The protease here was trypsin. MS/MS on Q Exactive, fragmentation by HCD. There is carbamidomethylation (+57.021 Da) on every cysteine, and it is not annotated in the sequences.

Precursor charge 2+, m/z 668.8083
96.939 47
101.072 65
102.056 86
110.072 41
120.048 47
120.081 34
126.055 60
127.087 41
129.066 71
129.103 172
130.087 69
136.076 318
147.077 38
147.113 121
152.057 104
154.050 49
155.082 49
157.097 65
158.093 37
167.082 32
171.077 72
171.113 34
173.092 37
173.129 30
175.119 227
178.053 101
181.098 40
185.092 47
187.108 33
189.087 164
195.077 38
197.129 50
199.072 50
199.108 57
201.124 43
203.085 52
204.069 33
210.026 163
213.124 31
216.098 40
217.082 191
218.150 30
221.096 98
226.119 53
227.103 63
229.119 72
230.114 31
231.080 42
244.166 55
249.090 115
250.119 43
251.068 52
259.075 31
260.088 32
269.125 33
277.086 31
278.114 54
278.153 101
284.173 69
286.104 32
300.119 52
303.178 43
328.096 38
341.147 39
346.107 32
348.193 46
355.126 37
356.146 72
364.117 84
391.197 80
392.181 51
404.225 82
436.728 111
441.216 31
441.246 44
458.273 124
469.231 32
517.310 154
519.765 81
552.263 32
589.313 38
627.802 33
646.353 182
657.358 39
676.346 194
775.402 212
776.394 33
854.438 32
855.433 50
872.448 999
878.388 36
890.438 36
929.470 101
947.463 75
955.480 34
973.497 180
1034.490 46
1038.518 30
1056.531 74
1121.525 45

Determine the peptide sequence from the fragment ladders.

Neutral mass 1335.602 Da (precursor m/z 668.8083, 2+).

Stepping through the y ions from the C-terminus, beginning from water plus a proton (19.018):
y1 175.119: +156.101 = R
y2 303.178: +128.059 = Q
y3 404.225: +101.047 = T
y4 517.310: +113.085 = L/I
y5 646.353: +129.043 = E
y6 775.402: +129.049 = E
y7 872.448: +97.046 = P
y8 973.497: +101.049 = T
MH+ minus the last y ion: 363.11 = a stretch that the mass alone does not identify

Start at 1.007 (a proton) and follow the b series from the N-terminus:
b2 217.082: +216.075 = a mass that would fit D + T, or E + S
b3 364.117: +147.035 = M(+15.99)

The steps fix (216.075 Da)M[+15.9949]TPEELTQR, where a mass stands for residues that they leave open. Mass does not tell L from I, so L stands for either.

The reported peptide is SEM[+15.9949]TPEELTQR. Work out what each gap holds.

- SE: calculated 216.075, observed 216.075
The whole peptide comes to 1335.598 Da, against 1335.602 measured.

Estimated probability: 99%
Fragment ions:
m/z 872.448: y_7
m/z 175.119: y_1
m/z 775.402: y_6
m/z 217.082: b_2
m/z 646.353: y_5
m/z 973.497: y_8
m/z 189.087: a_2
m/z 517.310: y_4
m/z 436.728: y_7^2
m/z 102.056: imm. E
m/z 364.117: b_3
m/z 404.225: y_3
m/z 1056.531: y_9-CH4SO
m/z 356.146: internal-PEE
m/z 101.072: imm. Q
m/z 300.119: b_3-CH4SO
m/z 199.072: b_2-H2O
m/z 303.178: y_2
m/z 158.093: y_1-NH3
m/z 955.480: y_8-H2O
m/z 346.107: b_3-H2O
m/z 469.231: internal-PEEL
m/z 854.438: y_7-H2O